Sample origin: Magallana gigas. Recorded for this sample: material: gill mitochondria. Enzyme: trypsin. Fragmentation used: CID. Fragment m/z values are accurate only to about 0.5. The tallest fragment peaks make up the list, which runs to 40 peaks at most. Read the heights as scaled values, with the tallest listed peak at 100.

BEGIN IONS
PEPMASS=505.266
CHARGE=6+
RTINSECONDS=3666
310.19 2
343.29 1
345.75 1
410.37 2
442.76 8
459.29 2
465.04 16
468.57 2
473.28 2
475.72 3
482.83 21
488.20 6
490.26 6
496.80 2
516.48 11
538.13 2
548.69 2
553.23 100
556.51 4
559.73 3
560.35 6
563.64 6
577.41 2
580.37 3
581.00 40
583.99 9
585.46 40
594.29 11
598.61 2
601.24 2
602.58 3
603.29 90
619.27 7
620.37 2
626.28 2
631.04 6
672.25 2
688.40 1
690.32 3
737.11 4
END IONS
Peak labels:
| m/z | ion |
|---|---|
| 619.27 | b(5) |
| 490.26 | b(4) |
| 690.32 | b(6) |
| 672.25 | b(6)-H2O |
| 620.37 | b(5) iso1 |
First choice: ITQFEAEFLDHVKGHQQEMLTQIRK
Estimated confidence: uncertain